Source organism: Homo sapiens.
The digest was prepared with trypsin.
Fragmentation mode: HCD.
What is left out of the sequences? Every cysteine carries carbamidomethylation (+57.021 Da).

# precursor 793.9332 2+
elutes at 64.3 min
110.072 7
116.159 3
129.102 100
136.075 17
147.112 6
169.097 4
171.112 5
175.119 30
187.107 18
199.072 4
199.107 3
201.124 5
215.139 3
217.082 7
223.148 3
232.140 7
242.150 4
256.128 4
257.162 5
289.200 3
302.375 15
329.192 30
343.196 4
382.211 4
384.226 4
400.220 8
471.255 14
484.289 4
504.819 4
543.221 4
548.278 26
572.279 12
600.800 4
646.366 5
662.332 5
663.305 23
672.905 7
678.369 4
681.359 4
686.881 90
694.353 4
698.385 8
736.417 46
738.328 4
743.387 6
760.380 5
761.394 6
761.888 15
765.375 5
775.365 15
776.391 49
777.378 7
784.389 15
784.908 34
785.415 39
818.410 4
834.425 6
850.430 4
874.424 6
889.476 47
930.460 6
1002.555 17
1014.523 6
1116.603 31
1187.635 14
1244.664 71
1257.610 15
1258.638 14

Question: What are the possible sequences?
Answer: DVKGANLLIDSTGQR, 90%

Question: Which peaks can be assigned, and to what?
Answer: y1+ at 175.119, y5+ at 548.278, y6+ at 663.305, y7+ at 776.391, y8+ at 889.476, y9+ at 1002.555, y10+ at 1116.603, y11+ at 1187.635, y12+ at 1244.664, y13++ at 686.881, y14++ at 736.417, b3+ at 343.196, b4+ at 400.220, b5+ at 471.255, b7+ at 698.385, y13-NH3++ at 678.369, b4-H2O+ at 382.211, b7-NH3+ at 681.359, a2+ at 187.107, precursor-NH3++ at 785.415, internal KGA at 257.162

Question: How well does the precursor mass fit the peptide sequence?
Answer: Theory gives m/z 793.9285; the error is then +6.0 ppm.

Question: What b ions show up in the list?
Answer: b3, b4, b5 and b7.

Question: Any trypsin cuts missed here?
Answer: It contains 1, located after K3.

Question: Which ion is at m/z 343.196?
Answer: Identity of m/z 343.196: b3+ - the first 3 residues (DVK), charge 1+.